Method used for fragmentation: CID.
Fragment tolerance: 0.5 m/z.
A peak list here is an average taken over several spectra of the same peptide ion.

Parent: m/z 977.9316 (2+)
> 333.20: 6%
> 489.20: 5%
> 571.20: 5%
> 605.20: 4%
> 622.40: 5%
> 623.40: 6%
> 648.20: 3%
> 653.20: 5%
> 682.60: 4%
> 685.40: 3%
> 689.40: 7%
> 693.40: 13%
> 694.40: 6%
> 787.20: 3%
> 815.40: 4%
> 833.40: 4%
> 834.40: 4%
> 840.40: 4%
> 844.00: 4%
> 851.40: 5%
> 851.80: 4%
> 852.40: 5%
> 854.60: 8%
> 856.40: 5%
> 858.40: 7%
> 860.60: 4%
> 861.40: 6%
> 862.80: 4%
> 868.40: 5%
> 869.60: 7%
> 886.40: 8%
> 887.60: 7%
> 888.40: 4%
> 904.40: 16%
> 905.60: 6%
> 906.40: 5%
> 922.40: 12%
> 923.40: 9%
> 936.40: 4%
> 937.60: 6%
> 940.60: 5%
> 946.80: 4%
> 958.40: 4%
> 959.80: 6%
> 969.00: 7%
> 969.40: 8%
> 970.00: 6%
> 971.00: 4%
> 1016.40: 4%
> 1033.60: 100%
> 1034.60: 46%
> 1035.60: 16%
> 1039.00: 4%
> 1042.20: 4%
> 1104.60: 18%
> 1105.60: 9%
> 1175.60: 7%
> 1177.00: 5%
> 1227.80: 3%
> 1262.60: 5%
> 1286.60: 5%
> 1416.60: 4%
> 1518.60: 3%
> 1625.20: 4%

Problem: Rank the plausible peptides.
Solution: SM(ox)TTSQQAAPGWASSDASR
Match confidence: firm

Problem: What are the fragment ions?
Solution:
333.20: y3
622.40: y6
693.40: y7
694.40: y7 M+1
833.40: b8-H2O
851.40: b8
861.40: y8-H2O
904.40: b9-H2O
905.60: b9-H2O M+1
922.40: b9
923.40: b9 M+1
936.40: y9
969.00: prec-H2O²⁺
1033.60: y10
1034.60: y10 M+1
1104.60: y11
1105.60: y11 M+1
1175.60: y12
1262.60: b12
1286.60: y13-NH3